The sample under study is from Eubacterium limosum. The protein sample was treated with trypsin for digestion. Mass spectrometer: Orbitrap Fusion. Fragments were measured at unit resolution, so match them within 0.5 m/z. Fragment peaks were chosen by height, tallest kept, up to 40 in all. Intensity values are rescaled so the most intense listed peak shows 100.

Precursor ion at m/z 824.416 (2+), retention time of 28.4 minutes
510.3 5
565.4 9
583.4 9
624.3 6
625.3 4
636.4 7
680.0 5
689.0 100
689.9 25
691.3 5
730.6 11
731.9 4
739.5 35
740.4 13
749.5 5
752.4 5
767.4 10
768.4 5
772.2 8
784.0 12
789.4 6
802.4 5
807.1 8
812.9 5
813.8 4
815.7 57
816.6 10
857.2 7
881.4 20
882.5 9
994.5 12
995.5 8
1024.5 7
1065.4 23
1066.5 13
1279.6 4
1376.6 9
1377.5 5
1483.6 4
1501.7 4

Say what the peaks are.
y4	510.3
y5	624.3
y6	752.4
y7	881.4
y8	994.5
y9	1065.4
y11	1279.6
y12	1376.6
y12(2+)	689.0
y13(2+)	739.5
b6	583.4
b8	767.4
b10	1024.5
b14	1501.7
y12-H2O(2+)	680.0
y13-H2O(2+)	730.6
b6-H2O	565.4
b7-H2O	636.4
b8-H2O	749.5
b14-H2O	1483.6
prec-H2O(2+)	815.7
b8 iso1	768.4
y7 iso1	882.5
y8 iso1	995.5
y9 iso1	1066.5
y12 iso1	1377.5

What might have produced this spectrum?
- GLTPDVAIEQNEAYK (99%)

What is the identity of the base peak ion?
For m/z 689.0, the assignment is y12(2+): the last 12 residues (PDVAIEQNEAYK), charge 2+.

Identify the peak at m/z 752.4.
m/z 752.4 is assigned as y6, that is, the last 6 residues (QNEAYK), charge 1+.

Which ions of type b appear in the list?
b6, b8, b10 and b14.